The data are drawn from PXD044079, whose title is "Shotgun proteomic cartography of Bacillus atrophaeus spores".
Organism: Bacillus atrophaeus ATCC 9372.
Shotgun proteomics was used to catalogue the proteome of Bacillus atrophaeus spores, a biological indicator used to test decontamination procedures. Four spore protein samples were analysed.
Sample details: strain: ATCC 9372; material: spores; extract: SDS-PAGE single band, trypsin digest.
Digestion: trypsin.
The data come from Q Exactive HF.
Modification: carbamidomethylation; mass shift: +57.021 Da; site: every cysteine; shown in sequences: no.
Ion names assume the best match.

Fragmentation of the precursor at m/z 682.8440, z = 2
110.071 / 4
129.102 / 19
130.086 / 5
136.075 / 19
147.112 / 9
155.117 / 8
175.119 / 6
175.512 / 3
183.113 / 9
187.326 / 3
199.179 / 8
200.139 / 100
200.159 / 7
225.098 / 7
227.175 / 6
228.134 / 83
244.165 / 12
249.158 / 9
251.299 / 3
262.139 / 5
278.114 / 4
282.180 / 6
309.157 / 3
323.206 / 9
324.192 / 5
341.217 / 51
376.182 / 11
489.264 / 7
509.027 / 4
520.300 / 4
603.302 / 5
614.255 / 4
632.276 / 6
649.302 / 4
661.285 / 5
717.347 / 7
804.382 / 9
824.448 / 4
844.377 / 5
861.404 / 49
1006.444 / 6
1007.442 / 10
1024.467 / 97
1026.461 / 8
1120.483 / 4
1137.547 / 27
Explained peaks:
147.11	y1
262.14	y2
376.18	y3
489.26	y4
603.30	y5
717.35	y6
804.38	y7
861.40	y8
1024.47	y9
1137.55	y10
228.13	b2
341.22	b3
129.10	y1-H2O
130.09	y1-NH3
844.38	y8-NH3
1006.44	y9-H2O
1007.44	y9-NH3
323.21	b3-H2O
324.19	b3-NH3
200.14	a2
199.18	LI-CO internal
227.18	LI internal
136.08	Y immonium
Best match: NLIYGSNNLNDK
Match confidence: confident, 99%
PTMs: none | Formula: C58H93N17O21 | Calculated mass: 1363.6732 Da | Precursor mass error: +0.2 ppm | Share of listed intensity explained: 81% | Cleavages seen: 10 of 11 | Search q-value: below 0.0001 | Organism: Bacillus atrophaeus | Order not shown by the fragments: N1-L2